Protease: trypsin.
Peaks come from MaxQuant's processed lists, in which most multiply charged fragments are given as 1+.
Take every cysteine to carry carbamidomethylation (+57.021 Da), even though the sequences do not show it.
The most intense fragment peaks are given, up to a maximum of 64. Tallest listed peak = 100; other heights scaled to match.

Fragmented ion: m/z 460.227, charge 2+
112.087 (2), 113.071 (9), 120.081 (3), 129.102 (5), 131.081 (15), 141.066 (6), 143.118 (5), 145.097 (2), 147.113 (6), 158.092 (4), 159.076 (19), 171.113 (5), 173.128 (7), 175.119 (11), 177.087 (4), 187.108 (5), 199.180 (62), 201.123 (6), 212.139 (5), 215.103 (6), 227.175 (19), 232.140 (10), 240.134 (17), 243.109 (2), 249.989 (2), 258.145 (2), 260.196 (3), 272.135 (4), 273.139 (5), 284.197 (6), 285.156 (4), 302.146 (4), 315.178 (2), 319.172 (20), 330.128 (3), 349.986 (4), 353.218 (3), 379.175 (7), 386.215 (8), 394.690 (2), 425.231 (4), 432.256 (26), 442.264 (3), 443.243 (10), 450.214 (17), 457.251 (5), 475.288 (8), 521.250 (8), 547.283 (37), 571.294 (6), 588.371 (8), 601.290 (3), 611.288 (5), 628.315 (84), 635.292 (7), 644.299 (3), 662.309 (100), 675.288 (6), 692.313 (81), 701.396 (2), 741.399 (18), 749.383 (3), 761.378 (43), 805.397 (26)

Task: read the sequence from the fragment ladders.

The precursor ion at m/z 460.227 carries charge 2+, so its neutral mass is 918.439 Da.

y ions, from the C-terminus, starting at water plus a proton (19.018):
y1 175.119: +156.101 = R
y2 232.140: +57.021 = G
y3 319.172: +87.032 = S
y4 432.256: +113.084 = L/I
y5 547.283: +115.027 = D
y6 662.309: +115.026 = D
y7 761.378: +99.069 = V
What is left from the last y ion to MH+: 158.07 = possibly A + S, or G + T (order not shown)

b series, N-terminal end first, starting from the mass of a proton (1.007):
b2 159.076: +158.069 = possibly A + S, or G + T (order not shown)
b3 258.145: +99.069 = V

These singly charged ions give only part of the sequence: (158.069 Da)VDDLSGR. L is written for L/I.

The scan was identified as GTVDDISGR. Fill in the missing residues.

158.069: GT, 158.069 by calculation
Peptide mass: 918.441 Da (calculated).

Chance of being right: 99%
Matched peaks: y6 at 662.309, y7 at 761.378, y5 at 547.283, y4 at 432.256, y3 at 319.172, b2 at 159.076, b3-H2O at 240.134, a2 at 131.081, y1 at 175.119, y2 at 232.140, b2-H2O at 141.066, y1-NH3 at 158.092, y3-NH3 at 302.146, int(VDD) at 330.128, y6-H2O at 644.299, b3 at 258.145, immonium R-NH3 at 112.087